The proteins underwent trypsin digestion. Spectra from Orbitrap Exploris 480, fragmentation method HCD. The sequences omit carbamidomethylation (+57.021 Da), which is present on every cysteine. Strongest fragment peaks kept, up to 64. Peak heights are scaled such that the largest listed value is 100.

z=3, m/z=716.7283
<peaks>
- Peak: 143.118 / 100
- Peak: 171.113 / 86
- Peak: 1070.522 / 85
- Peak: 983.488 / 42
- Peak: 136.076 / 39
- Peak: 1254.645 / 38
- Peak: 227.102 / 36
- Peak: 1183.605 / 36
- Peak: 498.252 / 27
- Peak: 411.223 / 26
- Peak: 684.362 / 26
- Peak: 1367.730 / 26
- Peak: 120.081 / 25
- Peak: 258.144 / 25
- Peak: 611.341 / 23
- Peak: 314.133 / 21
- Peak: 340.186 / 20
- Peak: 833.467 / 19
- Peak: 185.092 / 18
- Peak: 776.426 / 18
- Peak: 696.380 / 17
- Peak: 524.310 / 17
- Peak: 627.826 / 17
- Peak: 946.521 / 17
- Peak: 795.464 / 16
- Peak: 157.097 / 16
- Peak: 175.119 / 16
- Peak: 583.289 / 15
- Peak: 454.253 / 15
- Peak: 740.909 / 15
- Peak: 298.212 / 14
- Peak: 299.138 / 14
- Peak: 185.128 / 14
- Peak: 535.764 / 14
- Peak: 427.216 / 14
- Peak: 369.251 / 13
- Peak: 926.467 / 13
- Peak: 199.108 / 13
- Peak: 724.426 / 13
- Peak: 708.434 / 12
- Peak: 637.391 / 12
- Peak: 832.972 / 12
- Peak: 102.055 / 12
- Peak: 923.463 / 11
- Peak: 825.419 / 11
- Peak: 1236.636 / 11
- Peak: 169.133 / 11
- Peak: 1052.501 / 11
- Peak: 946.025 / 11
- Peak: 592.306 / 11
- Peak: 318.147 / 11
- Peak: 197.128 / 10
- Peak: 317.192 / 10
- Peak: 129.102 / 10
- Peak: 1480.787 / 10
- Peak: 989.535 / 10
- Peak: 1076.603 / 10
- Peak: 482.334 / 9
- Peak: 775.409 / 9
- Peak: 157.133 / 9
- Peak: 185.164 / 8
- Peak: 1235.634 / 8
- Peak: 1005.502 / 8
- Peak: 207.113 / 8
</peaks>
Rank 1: AVSPELAILAISGTELEHAAR
Est. probability: 0.99
Close rivals: none
Mods: none
Elemental formula: C94H158N26O31
Explained intensity: 77%
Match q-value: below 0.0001
Measured neutral mass: 2147.163 Da
Fragment matches:
175.119 → y1
317.192 → y3
454.253 → y4
583.289 → y5
696.380 → y6
825.419 → y7
926.467 → y8
983.488 → y9
1070.522 → y10
535.764 → y10++
1183.605 → y11
592.306 → y11++
1254.645 → y12
627.826 → y12++
1367.730 → y13
684.362 → y13++
740.909 → y14++
776.426 → y15++
832.972 → y16++
946.025 → y18++
989.535 → y19++
171.113 → b2
258.144 → b3
1052.501 → y10-H2O
1236.636 → y12-H2O
143.118 → a2
157.097 → internal-SP-CO
157.133 → internal-LA-CO
185.092 → internal-SP
185.128 → internal-LA
199.108 → internal-PE-CO
227.102 → internal-PE
298.212 → internal-LAI
314.133 → internal-SPE
340.186 → internal-PEL
369.251 → internal-AILA
411.223 → internal-PELA
427.216 → internal-SPEL
524.310 → internal-PELAI
637.391 → internal-PELAIL
102.055 → imm E
833.467 → y16++ M+1
946.521 → y18++ M+1